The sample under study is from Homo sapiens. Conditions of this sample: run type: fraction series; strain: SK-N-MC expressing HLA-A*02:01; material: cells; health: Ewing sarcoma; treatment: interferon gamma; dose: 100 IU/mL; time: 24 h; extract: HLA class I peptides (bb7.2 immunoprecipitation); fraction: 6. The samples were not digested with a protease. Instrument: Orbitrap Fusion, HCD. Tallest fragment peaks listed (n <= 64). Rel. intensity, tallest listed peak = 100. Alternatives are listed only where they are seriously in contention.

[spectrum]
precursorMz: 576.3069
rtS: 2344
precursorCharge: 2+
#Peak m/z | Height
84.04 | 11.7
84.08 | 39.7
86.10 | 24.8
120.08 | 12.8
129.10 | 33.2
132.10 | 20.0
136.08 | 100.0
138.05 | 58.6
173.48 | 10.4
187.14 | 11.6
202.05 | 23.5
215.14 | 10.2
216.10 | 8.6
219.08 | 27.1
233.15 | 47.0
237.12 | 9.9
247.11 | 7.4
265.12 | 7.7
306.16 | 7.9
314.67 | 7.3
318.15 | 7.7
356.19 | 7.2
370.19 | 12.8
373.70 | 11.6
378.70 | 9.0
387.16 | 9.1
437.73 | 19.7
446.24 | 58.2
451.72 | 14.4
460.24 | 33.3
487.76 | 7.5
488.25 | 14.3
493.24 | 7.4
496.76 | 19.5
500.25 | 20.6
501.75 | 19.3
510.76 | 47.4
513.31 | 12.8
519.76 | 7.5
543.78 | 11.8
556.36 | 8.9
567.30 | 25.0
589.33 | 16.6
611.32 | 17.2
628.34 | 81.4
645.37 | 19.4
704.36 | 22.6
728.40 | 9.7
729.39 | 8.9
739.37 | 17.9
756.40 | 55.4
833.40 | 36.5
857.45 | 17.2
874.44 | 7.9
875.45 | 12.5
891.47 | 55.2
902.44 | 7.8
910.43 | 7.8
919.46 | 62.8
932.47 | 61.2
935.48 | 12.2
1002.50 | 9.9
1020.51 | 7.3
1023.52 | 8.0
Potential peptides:
1. KLRDDQYTL: 99%
Formula: C50H82N14O17; Calculated monoisotopic mass: 1150.5982 Da; Intensity explained: 59%; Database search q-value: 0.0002; Precursor neutral mass: 1150.599 Da; Order not shown by the fragments: R3-D4
Ions assigned: 132.10 y1, 233.15 y2, 910.43 y7, 1023.52 y8, 513.31 b4, 628.34 b5, 314.67 b5++, 756.40 b6, 378.70 b6++, 919.46 b7, 460.24 b7++, 1020.51 b8, 510.76 b8++, 215.14 y2-H2O, 611.32 b5-NH3, 306.16 b5-NH3++, 739.37 b6-NH3, 370.19 b6-NH3++, 902.44 b7-NH3, 451.72 b7-NH3++, 1002.50 b8-H2O, 501.75 b8-H2O++, 728.40 a6, 891.47 a7, 567.30 precursor-H2O++, 237.12 internal YT-CO, 247.11 internal YT-H2O, 265.12 internal YT, 387.16 internal RDD, 500.25 internal LRDD, 84.04 imm(Q-NH3), 84.08 imm(K-NH3), 86.10 imm(L/I), 136.08 imm(Y)